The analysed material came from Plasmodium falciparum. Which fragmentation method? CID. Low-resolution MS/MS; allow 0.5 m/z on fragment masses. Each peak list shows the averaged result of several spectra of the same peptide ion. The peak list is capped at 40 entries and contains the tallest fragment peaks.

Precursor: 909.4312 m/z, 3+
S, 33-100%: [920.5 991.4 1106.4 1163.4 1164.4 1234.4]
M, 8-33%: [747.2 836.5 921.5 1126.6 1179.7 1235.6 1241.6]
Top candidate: TEIPNFNHLLSIIAGDAPEDDDDSK - probable, 90%
Modified residues: none
Elemental formula: C117H180N30O45
Calculated mass: 2725.2719 Da
Matched intensity: 86%
Order taken from the database: T1-L10, S11-I13, P18-K25
Peak identities:
- b13 2+, 747.2
- y8, 920.5
- y8 isotope, 921.5
- y9, 991.4
- y10, 1106.4
- y11, 1163.4
- y11 isotope, 1164.4
- b10, 1179.7
- y12, 1234.4
- y12 isotope, 1235.6